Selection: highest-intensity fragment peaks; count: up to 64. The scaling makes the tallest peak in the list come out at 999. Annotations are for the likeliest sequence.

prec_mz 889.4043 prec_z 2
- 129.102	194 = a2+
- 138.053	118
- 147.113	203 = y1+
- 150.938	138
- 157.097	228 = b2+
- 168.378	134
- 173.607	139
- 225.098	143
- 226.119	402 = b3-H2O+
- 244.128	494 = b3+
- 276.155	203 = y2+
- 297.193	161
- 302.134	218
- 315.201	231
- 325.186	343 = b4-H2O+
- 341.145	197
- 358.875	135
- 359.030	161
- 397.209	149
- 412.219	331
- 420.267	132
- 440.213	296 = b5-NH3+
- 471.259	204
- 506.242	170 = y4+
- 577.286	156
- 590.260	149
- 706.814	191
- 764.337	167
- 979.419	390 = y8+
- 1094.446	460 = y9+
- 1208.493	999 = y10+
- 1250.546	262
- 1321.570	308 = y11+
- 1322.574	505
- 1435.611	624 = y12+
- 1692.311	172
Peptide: VGSVNLNDSQEETEEK (confident)
Modifications: none
Monoisotopic mass: 1776.8014 Da
Precursor mass error: -4.1 ppm
Explained intensity: 56%
Backbone bonds with an ion: 10 of 15
Observed mass: 1776.794 Da
Order not shown by the fragments: V1-G2, S9-E12, T13-E14

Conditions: Origin (species): Arabidopsis thaliana. Sample conditions: material: seedlings; time: 8 days growth, 6 h biotin labelling; medium: liquid medium; extract: streptavidin-purified biotinylated proteins, on-bead trypsin digest. The peptides result from digestion with trypsin. For these measurements the instrument was Q Exactive Plus.